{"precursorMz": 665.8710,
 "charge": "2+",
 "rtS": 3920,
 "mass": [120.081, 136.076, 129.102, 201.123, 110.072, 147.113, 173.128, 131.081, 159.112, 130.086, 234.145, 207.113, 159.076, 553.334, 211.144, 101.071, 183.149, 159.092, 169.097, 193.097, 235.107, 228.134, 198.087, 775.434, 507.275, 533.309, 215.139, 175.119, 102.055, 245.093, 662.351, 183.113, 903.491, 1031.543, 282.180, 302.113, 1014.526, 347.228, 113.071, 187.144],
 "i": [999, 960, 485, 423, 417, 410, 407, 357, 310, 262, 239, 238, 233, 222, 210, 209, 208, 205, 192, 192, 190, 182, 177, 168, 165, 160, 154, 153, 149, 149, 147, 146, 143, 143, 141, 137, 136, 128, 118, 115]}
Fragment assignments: y1 +K (147.113) | y2 +S (234.145) | y3 +L (347.228) | y4 +W (533.309) | y5 +E (662.351) | y6 +I (775.434) | y7 +Q (903.491) | y8 +Q (1031.543) | b2 +IS (201.123) | y1-H2O (129.102) | y1-NH3 (130.086) | y8-NH3 (1014.526) | y8-H2O++ (507.275) | b2-H2O (183.113) | b3-H2O (282.180) | a2 (173.128) | imm(Q) (101.071) | imm(E) (102.055) | imm(W) (159.092)
Best hit: ISVQQIEWLSK
Probability: 0.99
PTMs: none; Calculated mass: 1329.7293 Da; Mass error: -1.4 ppm; Species: Drosophila melanogaster; Order not shown by the fragments: I1-S2

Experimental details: Biological source: Drosophila melanogaster. The proteins were cleaved with trypsin. Acquired on Q Exactive with HCD.